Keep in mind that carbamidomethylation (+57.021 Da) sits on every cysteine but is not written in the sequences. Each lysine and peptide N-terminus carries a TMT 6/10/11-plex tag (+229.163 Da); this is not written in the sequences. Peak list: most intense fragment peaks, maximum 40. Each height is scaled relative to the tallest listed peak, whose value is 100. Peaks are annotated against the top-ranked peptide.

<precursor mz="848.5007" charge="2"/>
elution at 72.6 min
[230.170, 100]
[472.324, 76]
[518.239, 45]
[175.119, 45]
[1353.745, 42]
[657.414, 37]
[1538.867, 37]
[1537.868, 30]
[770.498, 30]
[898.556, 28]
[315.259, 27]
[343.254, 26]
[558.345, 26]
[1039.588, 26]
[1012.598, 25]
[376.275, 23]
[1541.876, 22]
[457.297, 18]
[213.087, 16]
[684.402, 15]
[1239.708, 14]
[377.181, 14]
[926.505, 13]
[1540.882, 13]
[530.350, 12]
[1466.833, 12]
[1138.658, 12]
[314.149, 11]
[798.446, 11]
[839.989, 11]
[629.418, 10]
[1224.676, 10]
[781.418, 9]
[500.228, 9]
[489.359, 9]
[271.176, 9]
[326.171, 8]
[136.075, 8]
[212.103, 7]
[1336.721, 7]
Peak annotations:
  175.119 y1
  472.324 y4
  684.402 y6
  798.446 y7
  926.505 y8
  1039.588 y9
  1138.658 y10
  1239.708 y11
  1353.745 y12
  343.254 b1
  457.297 b2
  558.345 b3
  657.414 b4
  770.498 b5
  898.556 b6
  1012.598 b7
  1224.676 b9
  271.176 y2-NH3
  781.418 y7-NH3
  1336.721 y12-NH3
  315.259 a1
  530.350 a3
  629.418 a4
  839.989 p-NH3 2+
  212.103 internal-NP
  213.087 internal-PD
  326.171 internal-PDL
  230.170 cleaved tag
Shortlist:
- INTVLQNPDLALR, very strong, 99%
Mass error: -0.8 ppm; Intensity explained: 74%; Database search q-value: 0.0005; Source protein: Clathrin heavy chain (Chc, P29742); Protein positions: 338-350; Cleavage: one end was not made by the enzyme

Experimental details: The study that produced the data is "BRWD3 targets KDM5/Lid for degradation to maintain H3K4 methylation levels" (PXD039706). Sample species: Drosophila melanogaster. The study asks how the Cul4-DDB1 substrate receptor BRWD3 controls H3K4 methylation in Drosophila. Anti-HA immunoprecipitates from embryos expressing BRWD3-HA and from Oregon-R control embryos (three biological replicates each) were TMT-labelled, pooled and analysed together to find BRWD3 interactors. Sample conditions: material: embryos; time: 18-24 h after egg laying; extract: anti-HA immunoprecipitation; mixed conditions: BRWD3-HA IP and Oregon-R control IP, 3 replicates each. For digestion, trypsin was used. How were the spectra acquired? On Orbitrap Fusion, using HCD.